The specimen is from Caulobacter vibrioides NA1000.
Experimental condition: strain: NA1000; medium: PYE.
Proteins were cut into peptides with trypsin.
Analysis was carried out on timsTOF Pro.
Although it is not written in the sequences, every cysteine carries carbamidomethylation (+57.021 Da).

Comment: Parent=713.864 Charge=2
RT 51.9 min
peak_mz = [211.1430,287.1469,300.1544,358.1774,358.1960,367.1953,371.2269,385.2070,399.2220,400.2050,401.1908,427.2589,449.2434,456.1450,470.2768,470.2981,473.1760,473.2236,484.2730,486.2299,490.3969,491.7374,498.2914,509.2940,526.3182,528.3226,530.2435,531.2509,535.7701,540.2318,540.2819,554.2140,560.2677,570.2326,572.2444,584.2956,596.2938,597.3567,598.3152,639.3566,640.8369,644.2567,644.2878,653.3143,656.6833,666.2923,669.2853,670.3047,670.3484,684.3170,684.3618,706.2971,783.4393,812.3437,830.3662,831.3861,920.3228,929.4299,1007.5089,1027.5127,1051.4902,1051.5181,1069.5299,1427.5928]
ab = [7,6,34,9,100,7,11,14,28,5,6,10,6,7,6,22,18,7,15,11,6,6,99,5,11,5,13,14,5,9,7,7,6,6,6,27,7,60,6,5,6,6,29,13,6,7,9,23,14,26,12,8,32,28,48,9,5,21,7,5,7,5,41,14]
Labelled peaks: [(358.1960, "y3+"), (473.2236, "y4+"), (530.2435, "y5+"), (644.2878, "y6+"), (830.3662, "y7+"), (929.4299, "y8+"), (300.1544, "b3+"), (399.2220, "b4+"), (498.2914, "b5+"), (597.3567, "b6+"), (783.4393, "b7+"), (1069.5299, "b10+"), (1051.5181, "b10-H2O+"), (371.2269, "a4+"), (470.2981, "a5+"), (211.1430, "int PL"), (385.2070, "int ADVV"), (473.1760, "int WNGD")]
Matches:
#1 LADVVVWNGDPLE (very high, 99%)
Modifications: none | Chemical formula: C65H99N15O21 | Calculated monoisotopic mass: 1425.7140 Da | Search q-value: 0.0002 | Protein: Imidazolonepropionase related amidohydrolase (CCNA_02051, A0A0H3C8U8) | Measured neutral mass: 1425.713 Da | Specificity: one end was not made by the enzyme | Order taken from the database: L1-D3, P11-E13